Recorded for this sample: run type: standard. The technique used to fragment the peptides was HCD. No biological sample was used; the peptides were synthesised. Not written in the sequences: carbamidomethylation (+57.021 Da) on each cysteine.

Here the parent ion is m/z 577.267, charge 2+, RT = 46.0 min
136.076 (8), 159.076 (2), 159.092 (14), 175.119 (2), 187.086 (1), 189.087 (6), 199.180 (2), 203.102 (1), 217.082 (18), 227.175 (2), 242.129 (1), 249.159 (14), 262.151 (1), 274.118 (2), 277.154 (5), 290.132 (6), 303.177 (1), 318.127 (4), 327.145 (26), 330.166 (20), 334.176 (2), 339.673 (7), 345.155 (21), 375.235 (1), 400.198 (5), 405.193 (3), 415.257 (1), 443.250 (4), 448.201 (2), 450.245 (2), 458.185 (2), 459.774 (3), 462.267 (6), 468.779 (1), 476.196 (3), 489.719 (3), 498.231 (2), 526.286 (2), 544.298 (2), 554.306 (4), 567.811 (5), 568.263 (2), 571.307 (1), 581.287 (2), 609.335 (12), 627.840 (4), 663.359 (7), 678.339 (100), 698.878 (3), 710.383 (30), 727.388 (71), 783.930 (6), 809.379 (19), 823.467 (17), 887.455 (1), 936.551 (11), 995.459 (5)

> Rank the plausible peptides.
ASWMPMFQR
Match confidence: secure, 99%

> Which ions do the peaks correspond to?
159.076: b2, 159.092: Imm-W, 175.119: y1, 274.118: internal-SW, 290.132: internal-WM-28, 303.177: y2, 318.127: internal-WM, 327.145: b3-18, 339.673: y5^2+, 345.155: b3, 405.193: y6^2+, 448.201: a4, 450.245: y3, 458.185: b4-18, 476.196: b4, 489.719: y7-17^2+, 498.231: y7^2+, 568.263: parent-18^2+, 581.287: y4, 678.339: y5, 809.379: y6, 995.459: y7

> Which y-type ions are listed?
y1, y2, y3, y4, y5, y6 and y7.